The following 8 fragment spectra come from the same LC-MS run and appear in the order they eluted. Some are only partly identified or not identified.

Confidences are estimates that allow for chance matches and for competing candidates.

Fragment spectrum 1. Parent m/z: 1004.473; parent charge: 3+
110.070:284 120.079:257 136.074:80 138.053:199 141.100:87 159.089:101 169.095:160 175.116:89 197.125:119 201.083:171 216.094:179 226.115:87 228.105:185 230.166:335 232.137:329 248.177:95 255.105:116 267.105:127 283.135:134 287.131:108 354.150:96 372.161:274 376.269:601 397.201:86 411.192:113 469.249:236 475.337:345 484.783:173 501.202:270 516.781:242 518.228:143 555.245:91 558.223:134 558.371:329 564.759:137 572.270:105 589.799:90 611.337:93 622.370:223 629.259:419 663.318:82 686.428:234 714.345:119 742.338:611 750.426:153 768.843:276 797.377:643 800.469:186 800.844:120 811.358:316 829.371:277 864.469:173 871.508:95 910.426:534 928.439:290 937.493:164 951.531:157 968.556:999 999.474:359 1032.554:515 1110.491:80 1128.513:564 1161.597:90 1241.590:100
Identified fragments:
175.116: y1
232.137: y2
572.270: y5
797.377: y7
937.493: b6
469.249: b6^2
589.799: b9^2
663.318: b10^2
800.844: b12^2
555.245: y5-NH3
611.337: b3-NH3
159.089: immonium W
230.166: whole tag
What it could be:
1. [TMT6plex]-NRQPPDSGPM[Oxidation]C[Carbamidomethyl]DLLWSDPQPQN[Deamidated]GR	45%

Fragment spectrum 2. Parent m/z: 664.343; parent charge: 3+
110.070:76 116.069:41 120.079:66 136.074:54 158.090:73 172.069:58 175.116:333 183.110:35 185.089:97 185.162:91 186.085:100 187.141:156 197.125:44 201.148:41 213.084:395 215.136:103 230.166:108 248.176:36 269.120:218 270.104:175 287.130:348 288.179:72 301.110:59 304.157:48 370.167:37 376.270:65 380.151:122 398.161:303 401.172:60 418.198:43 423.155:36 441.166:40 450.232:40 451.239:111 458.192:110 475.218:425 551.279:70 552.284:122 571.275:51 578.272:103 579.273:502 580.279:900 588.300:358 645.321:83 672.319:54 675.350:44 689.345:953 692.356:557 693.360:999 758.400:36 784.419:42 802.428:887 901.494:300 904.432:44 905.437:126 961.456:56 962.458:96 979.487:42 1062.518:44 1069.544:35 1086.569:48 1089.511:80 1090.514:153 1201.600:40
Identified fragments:
175.116: y1
304.157: y2
418.198: y3
475.218: y4
588.300: y5
689.345: y6
802.428: y7
901.494: y8
1086.569: y10
1201.600: y11
158.090: y1-NH3
287.130: y2-NH3
401.172: y3-NH3
458.192: y4-NH3
571.275: y5-NH3
672.319: y6-NH3
784.419: y7-H2O
1069.544: y10-NH3
270.104: int. PDG
301.110: int. DGQ
398.161: int. PDGQ
136.074: immonium Y
230.166: whole tag
What it could be:
1. [TMT6plex]-GYELPDGQVITIGNER at M+1	99%
Modified residues: a TMT 6/10/11-plex tag on the N-terminus | From protein: Cytoskeletal beta-actin (Actb, O89054) | Protein positions: 48-63

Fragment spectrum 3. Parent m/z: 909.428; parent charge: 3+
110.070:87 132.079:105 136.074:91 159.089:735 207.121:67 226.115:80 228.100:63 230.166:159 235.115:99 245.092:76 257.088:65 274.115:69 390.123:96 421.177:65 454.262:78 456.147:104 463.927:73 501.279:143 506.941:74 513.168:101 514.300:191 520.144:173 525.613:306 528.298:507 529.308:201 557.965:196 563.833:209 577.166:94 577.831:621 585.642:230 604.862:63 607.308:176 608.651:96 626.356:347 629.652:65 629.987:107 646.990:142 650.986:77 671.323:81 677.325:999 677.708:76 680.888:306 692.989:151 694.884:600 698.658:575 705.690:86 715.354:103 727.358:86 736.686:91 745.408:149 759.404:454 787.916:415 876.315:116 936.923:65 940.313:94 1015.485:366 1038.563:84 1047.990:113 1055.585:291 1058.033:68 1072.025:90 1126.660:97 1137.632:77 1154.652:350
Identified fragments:
529.308: b3
1055.585: b7
528.298: b7^2
1154.652: b8
577.831: b8^2
626.356: b9^2
694.884: b10^2
759.404: b11^2
787.916: b12^2
1038.563: b7-NH3
1137.632: b8-NH3
1126.660: a8
421.177: int. PHEG
520.144: int. PM[Oxidation]C[Carbamidomethyl]D
110.070: immonium H
159.089: immonium W
230.166: whole tag
What it could be:
1. [TMT6plex]-ALDRLQEVPHEGPM[Oxidation]C[Carbamidomethyl]DLLWSD	80%

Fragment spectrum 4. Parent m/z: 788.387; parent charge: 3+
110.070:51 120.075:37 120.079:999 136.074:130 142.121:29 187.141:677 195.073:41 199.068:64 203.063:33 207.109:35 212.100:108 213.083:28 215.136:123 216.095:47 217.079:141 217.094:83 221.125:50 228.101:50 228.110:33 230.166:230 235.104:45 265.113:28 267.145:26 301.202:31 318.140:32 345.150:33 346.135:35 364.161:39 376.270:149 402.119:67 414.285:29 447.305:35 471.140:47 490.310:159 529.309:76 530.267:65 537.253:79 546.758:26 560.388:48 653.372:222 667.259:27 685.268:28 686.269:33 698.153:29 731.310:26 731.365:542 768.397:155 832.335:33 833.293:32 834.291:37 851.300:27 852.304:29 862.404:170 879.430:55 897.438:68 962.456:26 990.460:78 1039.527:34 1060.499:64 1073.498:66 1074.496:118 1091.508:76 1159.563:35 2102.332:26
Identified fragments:
376.270: y1
490.310: y2
653.372: y3
768.397: y4
897.438: y5
1060.499: y6
1159.563: y7
301.202: b1
414.285: b2
529.309: b3
731.365: b5
862.404: b6
990.460: b7
1091.508: b8
879.430: y5-H2O
1073.498: b8-H2O
136.074: immonium Y
230.166: whole tag
What it could be:
1. [TMT6plex]-ALDSDMQTLVYEN[Deamidated]YNK[TMT6plex]	99%
Modified residues: a TMT 6/10/11-plex tag on the N-terminus, deamidation on N13 and a TMT 6/10/11-plex tag on K16 | From protein: Vacuolar protein sorting-associated protein 51 homolog (Vps51, Q3UVL4) | Protein positions: 99-114

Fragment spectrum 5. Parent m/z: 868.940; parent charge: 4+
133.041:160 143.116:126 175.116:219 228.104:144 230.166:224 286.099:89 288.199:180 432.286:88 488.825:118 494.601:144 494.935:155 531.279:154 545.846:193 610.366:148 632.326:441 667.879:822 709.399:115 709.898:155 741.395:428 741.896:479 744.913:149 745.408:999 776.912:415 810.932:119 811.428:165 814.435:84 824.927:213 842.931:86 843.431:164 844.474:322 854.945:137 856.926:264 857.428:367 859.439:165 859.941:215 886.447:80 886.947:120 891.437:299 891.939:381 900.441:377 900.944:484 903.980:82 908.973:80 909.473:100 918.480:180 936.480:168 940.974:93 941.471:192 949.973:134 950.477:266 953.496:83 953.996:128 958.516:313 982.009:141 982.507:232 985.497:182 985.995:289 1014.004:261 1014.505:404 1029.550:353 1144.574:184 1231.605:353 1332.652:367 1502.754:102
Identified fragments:
175.116: y1
288.199: y2
531.279: y4
632.326: y5
745.408: y6
844.474: y7
958.516: y8
1029.550: y9
1144.574: y10
1231.605: y11
1332.652: y12
1502.754: y14
432.286: b3^2
488.825: b4^2
545.846: b5^2
610.366: b6^2
667.879: b7^2
741.395: b8^2
776.912: b9^2
856.926: b10^2
900.441: b11^2
949.973: b12^2
985.497: b13^2
1014.004: b14^2
891.437: b11-H2O^2
940.974: b12-H2O^2
133.041: immonium C(cam)
230.166: whole tag
741.896: b8^2 M+1
857.428: b10^2 M+1
891.939: b11-H2O^2 M+1
900.944: b11^2 M+1
941.471: b12-H2O^2 M+1
950.477: b12^2 M+1
985.995: b13^2 M+1
1014.505: b14^2 M+1
What it could be:
1. [TMT6plex]-IYK[TMT6plex]LNEDM[Oxidation]AC[Carbamidomethyl]SVAGITSDANVLTNELR at M+1	99%
Modified residues: a TMT 6/10/11-plex tag on the N-terminus, a TMT 6/10/11-plex tag on K3, oxidation on M8 and carbamidomethylation on C10 | From protein: Proteasome subunit alpha type-4 (Psma4, Q9R1P0) | Protein positions: 65-91

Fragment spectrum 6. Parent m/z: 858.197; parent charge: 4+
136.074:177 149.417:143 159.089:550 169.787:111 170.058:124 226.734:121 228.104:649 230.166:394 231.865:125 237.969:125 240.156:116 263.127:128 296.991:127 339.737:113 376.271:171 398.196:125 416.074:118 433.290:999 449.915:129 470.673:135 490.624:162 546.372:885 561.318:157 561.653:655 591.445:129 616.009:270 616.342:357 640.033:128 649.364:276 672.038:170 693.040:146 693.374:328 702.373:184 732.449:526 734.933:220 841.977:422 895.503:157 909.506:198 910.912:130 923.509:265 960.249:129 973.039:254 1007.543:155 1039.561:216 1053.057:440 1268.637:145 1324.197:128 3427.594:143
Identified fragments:
376.271: y1
433.290: y2
546.372: y3
732.449: y4
895.503: y5
734.933: b6^2
841.977: b8^2
561.653: b8^3
923.509: b9^2
616.009: b9^3
973.039: b10^2
1053.057: b11^2
702.373: b11^3
136.074: immonium Y
159.089: immonium W
230.166: whole tag
616.342: b9^3 M+1
What it could be:
1. [TMT6plex]-DK[TMT6plex]FFK[TMT6plex]DVDYVC[Carbamidomethyl]ISDN[Deamidated]YWLGK[TMT6plex]	80%
2. [TMT6plex]-DK[TMT6plex]FFK[TMT6plex]DVDYVC[Carbamidomethyl]ISDNYWLGK[TMT6plex] at M+1	10%
Deamidation and a 13C precursor both add about 1 Da.
From protein: Cytosolic non-specific dipeptidase (Cndp2, Q9D1A2) | Protein positions: 182-201

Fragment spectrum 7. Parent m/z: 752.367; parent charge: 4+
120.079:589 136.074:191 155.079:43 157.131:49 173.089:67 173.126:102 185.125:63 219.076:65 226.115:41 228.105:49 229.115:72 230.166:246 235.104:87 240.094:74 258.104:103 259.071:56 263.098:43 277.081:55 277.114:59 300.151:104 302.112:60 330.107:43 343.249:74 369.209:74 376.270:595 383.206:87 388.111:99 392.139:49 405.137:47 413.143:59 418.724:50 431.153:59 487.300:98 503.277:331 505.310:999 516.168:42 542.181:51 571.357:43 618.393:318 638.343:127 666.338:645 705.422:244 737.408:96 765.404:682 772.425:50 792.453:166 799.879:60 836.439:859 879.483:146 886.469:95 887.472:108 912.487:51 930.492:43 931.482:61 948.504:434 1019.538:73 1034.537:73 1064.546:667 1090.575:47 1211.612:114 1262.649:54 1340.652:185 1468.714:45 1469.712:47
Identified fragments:
376.270: y1
505.310: y2
618.393: y3
705.422: y4
792.453: y5
879.483: y6
948.504: y7
1019.538: y8
1090.575: y9
1262.649: y11
343.249: b1
503.277: b2
666.338: b3
765.404: b4
836.439: b5
1064.546: b7
1211.612: b8
1340.652: b9
1468.714: b10
487.300: y2-H2O
930.492: y7-H2O
931.482: y7-NH3
638.343: a3
737.408: a4
155.079: int. AT-H2O
157.131: int. AL-CO
173.089: int. AT
185.125: int. AL
219.076: int. M[Oxidation]A
229.115: int. LD
235.104: int. DF-CO
240.094: int. EQ-H2O
258.104: int. EQ
259.071: int. EM[Oxidation]-H2O
263.098: int. DF
277.081: int. EM[Oxidation]
277.114: int. FE
300.151: int. ALD
392.139: int. DFE
405.137: int. QEM[Oxidation]
120.079: immonium F
136.074: immonium Y
230.166: whole tag
1469.712: b10 M+1
What it could be:
1. [TMT6plex]-LC[Carbamidomethyl]YVALDFEQEM[Oxidation]ATAAS[Dehydrated]SSSLEK[TMT6plex]	90%
Modified residues: a TMT 6/10/11-plex tag on the N-terminus, carbamidomethylation on C2, oxidation on M12, dehydration on S17 and a TMT 6/10/11-plex tag on K23

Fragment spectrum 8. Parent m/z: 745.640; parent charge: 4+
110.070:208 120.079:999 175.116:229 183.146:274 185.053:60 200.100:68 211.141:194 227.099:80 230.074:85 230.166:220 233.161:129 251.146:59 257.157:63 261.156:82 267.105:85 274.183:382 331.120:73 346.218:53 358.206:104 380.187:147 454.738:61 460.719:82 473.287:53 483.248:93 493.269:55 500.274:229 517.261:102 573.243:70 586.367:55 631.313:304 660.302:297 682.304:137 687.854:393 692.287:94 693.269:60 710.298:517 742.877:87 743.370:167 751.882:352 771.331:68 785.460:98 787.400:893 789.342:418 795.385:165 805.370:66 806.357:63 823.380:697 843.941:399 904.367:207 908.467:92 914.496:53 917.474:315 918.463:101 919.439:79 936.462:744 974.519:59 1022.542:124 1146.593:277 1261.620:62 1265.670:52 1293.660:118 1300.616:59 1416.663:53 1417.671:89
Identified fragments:
175.116: y1
274.183: y2
500.274: y4
660.302: y5
789.342: y6
904.367: y7
1261.620: y8
631.313: y8^2
687.854: y9^2
751.882: y10^2
787.400: y11^2
843.941: y12^2
917.474: y13^2
1022.542: y15^2
230.074: b2
331.120: b3
573.243: b5
710.298: b6
823.380: b7
936.462: b8
517.261: b9^2
1146.593: b10
1293.660: b11
257.157: y2-NH3
483.248: y4-NH3
771.331: y6-H2O
742.877: y10-H2O^2
743.370: y10-NH3^2
908.467: y13-H2O^2
692.287: b6-H2O
693.269: b6-NH3
805.370: b7-H2O
806.357: b7-NH3
919.439: b8-NH3
682.304: a6
795.385: a7
1265.670: a11
183.146: int. LP-CO
200.100: int. AQ
211.141: int. LP
227.099: int. PE
233.161: int. LF-CO
251.146: int. HL
261.156: int. LF
267.105: int. EH
358.206: int. PLF
380.187: int. IEH
473.287: int. K[TMT6plex]D
493.269: int. IEHL
586.367: int. LK[TMT6plex]D
110.070: immonium H
120.079: immonium F
230.166: whole tag
What it could be:
1. DNTIEHLLPLFLAQLK[TMT6plex]DEC[Carbamidomethyl]PEVR	99%
Modified residues: a TMT 6/10/11-plex tag on K16 and carbamidomethylation on C19 | From protein: Serine/threonine-protein phosphatase 2A 65 kDa regulatory subunit A alpha isoform (Ppp2r1a, Q76MZ3) | Protein positions: 359-381

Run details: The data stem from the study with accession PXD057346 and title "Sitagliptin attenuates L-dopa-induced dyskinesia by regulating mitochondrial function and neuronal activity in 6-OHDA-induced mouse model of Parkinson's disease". The sample was sourced from Mus musculus. Experimental condition: run type: fraction series; material: striatum; mixed conditions: vehicle + L-dopa and sitagliptin + L-dopa; fraction: fraction 11. The peptides result from digestion with trypsin. MS/MS on Orbitrap Exploris 240, fragmentation by HCD.